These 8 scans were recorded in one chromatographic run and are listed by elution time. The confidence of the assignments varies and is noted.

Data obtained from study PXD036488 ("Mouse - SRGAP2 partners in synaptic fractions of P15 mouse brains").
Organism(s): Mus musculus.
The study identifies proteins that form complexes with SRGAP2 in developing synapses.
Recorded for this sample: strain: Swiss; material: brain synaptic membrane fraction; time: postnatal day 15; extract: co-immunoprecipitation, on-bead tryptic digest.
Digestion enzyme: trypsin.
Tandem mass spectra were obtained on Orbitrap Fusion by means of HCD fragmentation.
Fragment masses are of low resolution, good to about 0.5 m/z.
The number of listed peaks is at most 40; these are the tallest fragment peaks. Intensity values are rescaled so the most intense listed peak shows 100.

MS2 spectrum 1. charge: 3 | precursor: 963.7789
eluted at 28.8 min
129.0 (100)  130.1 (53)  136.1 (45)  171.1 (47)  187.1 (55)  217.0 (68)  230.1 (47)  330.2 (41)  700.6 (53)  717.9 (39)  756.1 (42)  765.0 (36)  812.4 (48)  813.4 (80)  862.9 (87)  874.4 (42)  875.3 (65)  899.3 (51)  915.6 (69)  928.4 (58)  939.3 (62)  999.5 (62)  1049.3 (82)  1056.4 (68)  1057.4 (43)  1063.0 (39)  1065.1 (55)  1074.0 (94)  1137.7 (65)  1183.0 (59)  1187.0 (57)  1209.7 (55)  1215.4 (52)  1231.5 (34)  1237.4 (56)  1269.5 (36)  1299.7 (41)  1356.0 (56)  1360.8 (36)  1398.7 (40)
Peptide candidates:
- SELWVYKGQGPDEPMDGASGENEHKK selected as M+1 90%
Annotated peaks: {"129.0": "y1-18", "217.0": "b2", "1056.4": "y10", "1137.7": "y21^2", "999.5": "y9", "928.4": "y8", "1187.0": "y22^2", "700.6": "y13^2", "899.3": "y17^2", "136.1": "imm. Y", "1057.4": "y10 M+1", "330.2": "b3", "1360.8": "b12", "765.0": "y14^2"}

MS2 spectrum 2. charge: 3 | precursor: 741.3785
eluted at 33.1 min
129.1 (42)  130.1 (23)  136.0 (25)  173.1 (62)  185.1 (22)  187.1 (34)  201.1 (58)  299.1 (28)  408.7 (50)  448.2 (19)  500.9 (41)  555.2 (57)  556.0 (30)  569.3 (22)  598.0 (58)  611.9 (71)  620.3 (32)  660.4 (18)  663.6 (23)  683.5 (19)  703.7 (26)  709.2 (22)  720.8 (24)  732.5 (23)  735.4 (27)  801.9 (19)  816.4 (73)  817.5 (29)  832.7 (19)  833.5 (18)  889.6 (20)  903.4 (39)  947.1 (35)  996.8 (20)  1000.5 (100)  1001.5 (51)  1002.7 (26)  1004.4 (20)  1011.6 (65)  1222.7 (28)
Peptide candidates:
- SIEDLHRGSNLPSPVGN(+0.98)SVSR 95%
Annotated peaks: {"1000.5": "y10", "816.4": "y8", "611.9": "b11^2", "1011.6": "y19^2", "173.1": "a2", "201.1": "b2", "555.2": "b10^2", "1001.5": "y10 M+1", "408.7": "y8^2", "500.9": "y10^2", "903.4": "y9", "947.1": "y18^2", "620.3": "y6", "817.5": "y8 M+1", "1222.7": "b11", "735.4": "p-18^3", "703.7": "b13^2", "889.6": "y17^2", "832.7": "y16^2", "683.5": "b20^3", "801.9": "b15^2", "448.2": "y4", "660.4": "b12^2"}

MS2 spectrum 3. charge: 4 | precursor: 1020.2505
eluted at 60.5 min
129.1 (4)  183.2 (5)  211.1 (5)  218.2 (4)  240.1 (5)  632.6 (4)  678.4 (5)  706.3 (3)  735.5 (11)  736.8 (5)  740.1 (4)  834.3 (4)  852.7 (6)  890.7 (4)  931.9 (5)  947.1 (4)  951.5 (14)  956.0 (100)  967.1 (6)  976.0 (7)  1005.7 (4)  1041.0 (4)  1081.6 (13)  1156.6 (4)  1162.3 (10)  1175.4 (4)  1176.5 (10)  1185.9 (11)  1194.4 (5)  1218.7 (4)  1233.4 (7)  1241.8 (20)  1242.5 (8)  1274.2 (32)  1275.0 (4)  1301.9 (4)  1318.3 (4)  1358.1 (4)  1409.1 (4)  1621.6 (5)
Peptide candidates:
- GSLPPAALEPQTTVIHNPVDGIKESSDSTNTTIEDEDAK selected as M+1 75%
- GSLPPAALEPQTTVIHNPVDGIKESSDSTN(+0.98)TTIEDEDAK 10%
- anything else 15%
A deamidated peptide is hard to tell from a heavier isotope of the unmodified one.
Annotated peaks under the best match: {"1274.2": "y36^3", "1241.8": "y35^3", "1081.6": "y30^3 or b32-17^3", "1185.9": "y33^3", "240.1": "b3-18", "218.2": "y2", "1301.9": "y24^2", "1358.1": "y25^2", "129.1": "y1-18", "706.3": "y6"}

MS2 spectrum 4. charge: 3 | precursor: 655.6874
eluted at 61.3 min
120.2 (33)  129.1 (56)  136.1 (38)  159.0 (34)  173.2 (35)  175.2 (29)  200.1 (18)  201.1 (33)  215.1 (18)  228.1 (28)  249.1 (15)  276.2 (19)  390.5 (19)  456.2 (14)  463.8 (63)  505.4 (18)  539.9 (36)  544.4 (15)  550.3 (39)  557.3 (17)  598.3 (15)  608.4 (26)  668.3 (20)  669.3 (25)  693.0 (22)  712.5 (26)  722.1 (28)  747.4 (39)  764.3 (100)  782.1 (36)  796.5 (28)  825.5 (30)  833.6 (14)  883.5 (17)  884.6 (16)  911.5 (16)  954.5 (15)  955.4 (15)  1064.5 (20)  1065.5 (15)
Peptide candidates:
- AAGDPKWLDVIEKDLHR selected as M+2 99%
Annotated peaks: {"550.3": "y13^3", "539.9": "y4 or b6", "159.0": "imm. W", "175.2": "y1", "712.5": "y11^2 or b13^2", "668.3": "y5", "200.1": "b3", "505.4": "y8^2", "911.5": "y15^2", "954.5": "b9"}

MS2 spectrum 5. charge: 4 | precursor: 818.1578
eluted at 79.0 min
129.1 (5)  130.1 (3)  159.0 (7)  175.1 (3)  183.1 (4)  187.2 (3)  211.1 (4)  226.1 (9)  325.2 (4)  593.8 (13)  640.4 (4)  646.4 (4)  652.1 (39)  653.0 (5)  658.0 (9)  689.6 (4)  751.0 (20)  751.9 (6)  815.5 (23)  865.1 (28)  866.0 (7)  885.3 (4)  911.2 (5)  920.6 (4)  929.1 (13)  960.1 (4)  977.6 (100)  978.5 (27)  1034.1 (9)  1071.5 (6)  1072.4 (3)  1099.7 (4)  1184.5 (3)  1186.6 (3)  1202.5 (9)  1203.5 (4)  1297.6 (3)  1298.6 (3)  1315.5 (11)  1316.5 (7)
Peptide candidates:
- EKLGDQDVWMLPQVEWQPGETLRGTAER selected as M+1 90%
Annotated peaks: {"977.6": "y17^2", "652.1": "y17^3", "865.1": "y15^2", "815.5": "y14^2", "751.0": "y13^2", "929.1": "y16^2", "593.8": "y11^2", "1315.5": "b11", "1202.5": "b10", "1034.1": "y18^2", "658.0": "y12^2", "159.0": "imm. W", "1316.5": "b11 M+1", "1099.7": "y19^2", "1203.5": "b10 M+1", "1186.6": "y11", "1184.5": "b10-18", "175.1": "y1"}

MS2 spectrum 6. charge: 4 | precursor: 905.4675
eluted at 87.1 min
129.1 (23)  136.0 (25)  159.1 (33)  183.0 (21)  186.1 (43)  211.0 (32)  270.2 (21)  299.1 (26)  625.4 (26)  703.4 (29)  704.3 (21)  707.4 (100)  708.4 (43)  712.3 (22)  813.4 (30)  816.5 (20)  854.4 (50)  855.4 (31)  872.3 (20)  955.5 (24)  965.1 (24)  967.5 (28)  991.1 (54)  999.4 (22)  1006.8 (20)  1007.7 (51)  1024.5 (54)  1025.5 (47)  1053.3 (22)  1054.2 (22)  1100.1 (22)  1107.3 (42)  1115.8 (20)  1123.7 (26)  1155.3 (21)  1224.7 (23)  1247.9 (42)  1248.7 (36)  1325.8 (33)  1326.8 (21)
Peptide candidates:
- GQIINVLNKEDPDWWKGEVSGQVGLFPSNYVK selected as M+2 90%
Annotated peaks: {"707.4": "y6", "1024.5": "y9", "854.4": "y7", "186.1": "b2", "708.4": "y6 M+1", "1247.9": "b22^2", "1107.3": "y29^3", "159.1": "imm. W", "1325.8": "b24^2", "855.4": "y7 M+1", "967.5": "y8", "1123.7": "y10", "299.1": "b3", "625.4": "b6", "136.0": "imm. Y", "129.1": "y1-18", "1224.7": "b11", "1053.3": "b18-18^2", "1155.3": "b20^2"}

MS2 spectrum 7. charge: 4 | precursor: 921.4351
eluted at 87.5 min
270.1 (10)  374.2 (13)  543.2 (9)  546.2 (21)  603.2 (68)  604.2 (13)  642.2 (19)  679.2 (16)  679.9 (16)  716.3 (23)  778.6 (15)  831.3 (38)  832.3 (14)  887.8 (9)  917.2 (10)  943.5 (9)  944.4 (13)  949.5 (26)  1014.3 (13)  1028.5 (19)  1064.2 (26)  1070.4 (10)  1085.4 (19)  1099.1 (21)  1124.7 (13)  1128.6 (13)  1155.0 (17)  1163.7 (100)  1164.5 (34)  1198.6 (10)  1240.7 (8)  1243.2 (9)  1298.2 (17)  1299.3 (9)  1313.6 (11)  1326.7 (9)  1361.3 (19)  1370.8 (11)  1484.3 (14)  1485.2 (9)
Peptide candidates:
- ADLMDRLQAALDNEAGGRPAMEPGN(+0.98)GSLDLGGDAAGR 90%
Annotated peaks: {"1163.7": "b22^2", "603.2": "y7", "831.3": "y9", "949.5": "b18^2", "1064.2": "y23^2", "716.3": "y8", "1099.1": "b21^2", "546.2": "y6 or b5", "1085.4": "b10", "1361.3": "b27-18^2", "1028.5": "y22^2", "1155.0": "b22-17^2 or b22-18^2", "1298.2": "b25^2", "679.2": "y15^2", "832.3": "y9 M+1", "1484.3": "b29^2", "374.2": "y4", "604.2": "y7 M+1", "944.4": "y10", "1128.6": "y24^2", "1313.6": "b12", "1370.8": "y29^2", "1198.6": "b11", "917.2": "p-18^4", "1070.4": "y12-18", "1326.7": "b26^2", "1243.2": "y26^2", "943.5": "b8", "543.2": "b10^2", "1240.7": "b24^2"}

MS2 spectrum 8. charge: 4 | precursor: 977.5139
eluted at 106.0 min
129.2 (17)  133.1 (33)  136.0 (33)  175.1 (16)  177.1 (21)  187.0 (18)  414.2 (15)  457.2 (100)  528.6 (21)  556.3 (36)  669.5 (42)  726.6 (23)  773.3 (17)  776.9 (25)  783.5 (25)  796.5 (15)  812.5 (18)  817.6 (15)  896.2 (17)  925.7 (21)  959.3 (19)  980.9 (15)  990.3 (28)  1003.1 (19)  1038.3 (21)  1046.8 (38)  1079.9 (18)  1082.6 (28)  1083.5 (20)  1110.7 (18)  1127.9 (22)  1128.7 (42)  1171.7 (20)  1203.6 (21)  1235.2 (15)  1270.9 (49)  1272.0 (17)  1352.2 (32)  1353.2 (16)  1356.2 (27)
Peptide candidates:
- GGRIINDDQSFYADVYLEDGLIKQIGENLIVPGGVK selected as M+1 98%
Annotated peaks: {"457.2": "y5", "1270.9": "y24^2", "669.5": "y7", "1046.8": "y20^2", "556.3": "y6", "136.0": "imm. Y", "1352.2": "y25^2", "990.3": "y19^2", "1082.6": "y11", "1356.2": "b24^2", "776.9": "b14^2", "726.6": "y14^2", "925.7": "y18^2", "1203.6": "b11", "1083.5": "y11 M+1", "1171.7": "b21^2", "1079.9": "b29^3", "1235.2": "y23^2"}